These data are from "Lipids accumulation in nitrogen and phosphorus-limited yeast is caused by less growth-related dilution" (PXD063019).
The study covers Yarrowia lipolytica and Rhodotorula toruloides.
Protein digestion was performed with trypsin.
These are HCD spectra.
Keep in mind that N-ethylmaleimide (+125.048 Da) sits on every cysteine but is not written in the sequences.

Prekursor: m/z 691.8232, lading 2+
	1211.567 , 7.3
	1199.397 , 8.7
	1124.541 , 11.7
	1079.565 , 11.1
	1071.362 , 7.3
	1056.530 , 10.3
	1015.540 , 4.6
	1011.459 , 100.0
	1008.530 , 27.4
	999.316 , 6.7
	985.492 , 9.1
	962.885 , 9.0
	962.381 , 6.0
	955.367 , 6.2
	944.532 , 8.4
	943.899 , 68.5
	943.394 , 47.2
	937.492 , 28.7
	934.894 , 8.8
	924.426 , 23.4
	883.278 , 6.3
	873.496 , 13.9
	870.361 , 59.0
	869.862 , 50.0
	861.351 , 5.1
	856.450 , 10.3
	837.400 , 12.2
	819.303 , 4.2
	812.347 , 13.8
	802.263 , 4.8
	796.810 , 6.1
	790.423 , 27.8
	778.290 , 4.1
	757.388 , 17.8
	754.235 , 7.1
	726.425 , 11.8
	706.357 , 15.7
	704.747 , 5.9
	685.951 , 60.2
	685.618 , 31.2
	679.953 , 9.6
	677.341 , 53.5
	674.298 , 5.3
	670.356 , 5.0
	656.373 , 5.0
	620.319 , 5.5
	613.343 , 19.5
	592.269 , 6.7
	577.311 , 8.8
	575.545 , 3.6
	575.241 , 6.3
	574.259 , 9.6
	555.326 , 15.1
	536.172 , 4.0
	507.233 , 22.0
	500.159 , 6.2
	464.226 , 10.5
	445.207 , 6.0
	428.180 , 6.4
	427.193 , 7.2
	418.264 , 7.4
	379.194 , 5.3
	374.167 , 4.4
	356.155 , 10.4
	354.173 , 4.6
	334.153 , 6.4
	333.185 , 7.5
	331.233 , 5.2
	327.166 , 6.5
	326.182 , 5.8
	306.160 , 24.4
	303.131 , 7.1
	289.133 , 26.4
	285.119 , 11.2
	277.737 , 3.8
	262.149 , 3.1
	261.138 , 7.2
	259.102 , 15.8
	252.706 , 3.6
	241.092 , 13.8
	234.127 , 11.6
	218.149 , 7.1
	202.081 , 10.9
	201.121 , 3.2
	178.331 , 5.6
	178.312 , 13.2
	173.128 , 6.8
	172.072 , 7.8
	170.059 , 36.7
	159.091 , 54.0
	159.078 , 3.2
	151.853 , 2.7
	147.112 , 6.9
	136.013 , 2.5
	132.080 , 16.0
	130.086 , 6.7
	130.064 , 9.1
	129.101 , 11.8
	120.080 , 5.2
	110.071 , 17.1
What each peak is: y2 +SR 262.15, y3 +A 333.19, y4 +M 464.23, y5 +L 577.31, y6 +E 706.36, y7 +M 837.40, y8 +S 924.43, y9 +S 1011.46, y10 +I 1124.54, y11 +S 1211.57, b2 +GN 172.07, b3 +S 259.10, b3-H2O 241.09, b4-H2O 354.17
Peptide call: GNSISSMELMASR
Estimated confidence: confident
Alternative assignments: none close
Mods: none
Theoretical neutral mass: 1381.6330 Da
Backbone bonds with an ion: 10 of 12
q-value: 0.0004
Precursor neutral mass: 1381.632 Da
Order not fixed by the main ion series: G1-N2, S12-R13